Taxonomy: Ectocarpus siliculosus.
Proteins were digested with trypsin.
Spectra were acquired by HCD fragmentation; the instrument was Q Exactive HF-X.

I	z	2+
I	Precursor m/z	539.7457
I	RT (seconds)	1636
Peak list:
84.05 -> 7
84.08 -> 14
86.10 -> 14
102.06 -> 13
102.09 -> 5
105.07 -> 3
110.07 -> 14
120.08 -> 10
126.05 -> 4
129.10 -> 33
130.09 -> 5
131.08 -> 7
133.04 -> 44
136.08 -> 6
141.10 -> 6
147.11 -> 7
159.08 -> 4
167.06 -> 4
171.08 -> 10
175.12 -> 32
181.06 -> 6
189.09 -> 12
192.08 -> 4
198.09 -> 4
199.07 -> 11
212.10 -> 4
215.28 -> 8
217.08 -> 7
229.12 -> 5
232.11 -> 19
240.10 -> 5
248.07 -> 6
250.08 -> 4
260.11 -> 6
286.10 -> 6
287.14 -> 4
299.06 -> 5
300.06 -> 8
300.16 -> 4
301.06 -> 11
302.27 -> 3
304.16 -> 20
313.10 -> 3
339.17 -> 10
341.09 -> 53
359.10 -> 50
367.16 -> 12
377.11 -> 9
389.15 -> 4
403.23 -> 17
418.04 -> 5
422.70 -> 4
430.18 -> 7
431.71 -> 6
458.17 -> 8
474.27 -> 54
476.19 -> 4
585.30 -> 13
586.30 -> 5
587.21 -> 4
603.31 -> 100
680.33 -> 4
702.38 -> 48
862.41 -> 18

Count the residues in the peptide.
A total of 9 residues.

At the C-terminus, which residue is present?
Residue: arginine (R).

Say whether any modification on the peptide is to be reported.
Yes. Mods: carbamidomethylation on C3.

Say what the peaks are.
175.12 = y1 +R, 304.16 = y2 +E, 403.23 = y3 +V, 474.27 = y4 +A, 603.31 = y5 +E, 702.38 = y6 +V, 862.41 = y7 +C[+57.0215], 431.71 = y7 2+, 217.08 = b2 +ES, 377.11 = b3 +C[+57.0215], 287.14 = y2-NH3, 585.30 = y5-H2O, 422.70 = y7-H2O 2+, 199.07 = b2-H2O, 359.10 = b3-H2O, 458.17 = b4-H2O, 587.21 = b5-H2O, 102.06 = a1, 189.09 = a2, 229.12 = int(VE), 232.11 = int(C[+57.0215]V-CO), 248.07 = int(SC[+57.0215]), 260.11 = int(C[+57.0215]V), 300.16 = int(VEA), 389.15 = int(C[+57.0215]VE), 84.05 = imm E-H2O, 133.04 = imm C(cam)

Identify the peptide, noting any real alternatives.
ESC[+57.0215]VEAVER
Confidence in the match: very high, 99%

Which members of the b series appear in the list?
b2 and b3.

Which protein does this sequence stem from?
LL-diaminopimelate aminotransferase diaminopimelate aminotransferase (DAPAT, D7FJC6), residues 454 to 462.

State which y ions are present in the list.
y1, y2, y3, y4, y5, y6 and y7.

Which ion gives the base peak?
Peak m/z 603.31 -> y5: the last 5 residues (EAVER), charge 1+.